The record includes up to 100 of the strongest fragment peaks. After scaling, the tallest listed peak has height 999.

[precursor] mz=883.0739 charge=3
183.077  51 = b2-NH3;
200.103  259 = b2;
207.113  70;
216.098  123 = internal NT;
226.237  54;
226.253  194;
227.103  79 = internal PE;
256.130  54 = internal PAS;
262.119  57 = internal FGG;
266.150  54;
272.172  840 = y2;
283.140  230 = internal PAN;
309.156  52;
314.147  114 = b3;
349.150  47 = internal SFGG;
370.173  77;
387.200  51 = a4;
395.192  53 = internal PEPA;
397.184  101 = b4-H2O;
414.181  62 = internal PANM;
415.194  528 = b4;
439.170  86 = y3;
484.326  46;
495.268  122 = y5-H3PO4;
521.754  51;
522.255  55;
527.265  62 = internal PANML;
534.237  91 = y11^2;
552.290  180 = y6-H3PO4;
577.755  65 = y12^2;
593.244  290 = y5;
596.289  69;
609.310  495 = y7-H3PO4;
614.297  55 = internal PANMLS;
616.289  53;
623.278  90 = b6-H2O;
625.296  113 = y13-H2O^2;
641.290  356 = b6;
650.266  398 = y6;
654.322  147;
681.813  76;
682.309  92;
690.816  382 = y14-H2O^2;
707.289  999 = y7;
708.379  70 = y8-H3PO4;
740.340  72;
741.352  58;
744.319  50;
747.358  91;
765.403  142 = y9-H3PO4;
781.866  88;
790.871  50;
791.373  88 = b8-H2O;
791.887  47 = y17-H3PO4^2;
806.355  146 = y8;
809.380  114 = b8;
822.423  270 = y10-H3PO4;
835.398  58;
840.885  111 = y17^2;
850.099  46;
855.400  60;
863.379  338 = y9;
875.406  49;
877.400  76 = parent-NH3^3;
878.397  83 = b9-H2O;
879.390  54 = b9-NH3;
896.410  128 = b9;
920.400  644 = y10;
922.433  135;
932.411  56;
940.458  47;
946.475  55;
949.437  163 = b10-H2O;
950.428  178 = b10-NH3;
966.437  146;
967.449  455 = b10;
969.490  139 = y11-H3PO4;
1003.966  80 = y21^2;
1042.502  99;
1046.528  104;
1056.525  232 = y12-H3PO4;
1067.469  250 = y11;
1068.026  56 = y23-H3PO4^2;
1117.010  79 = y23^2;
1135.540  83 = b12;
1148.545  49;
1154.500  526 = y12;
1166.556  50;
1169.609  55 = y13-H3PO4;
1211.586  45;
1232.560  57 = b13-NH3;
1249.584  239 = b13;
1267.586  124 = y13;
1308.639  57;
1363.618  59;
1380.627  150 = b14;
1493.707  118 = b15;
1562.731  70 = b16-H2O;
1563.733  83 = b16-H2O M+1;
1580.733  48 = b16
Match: AQNTPEPASAPANMLSFGGVGGPGS(+79.97)PR
Est. probability: 0.99
Precursor error: +3.8 ppm; Cleavages seen: 20 of 26; Observed mass: 2646.200 Da

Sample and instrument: Organism of origin: Arabidopsis thaliana. The sample: strain: Col-0; genotype: wild type; material: shoot; treatment: abscisic acid (ABA); dose: 50 µM; time: 90 min; extract: phosphopeptide enrichment (HAMMOC). Enzymatic digestion was performed using trypsin. These are HCD spectra acquired on Q Exactive.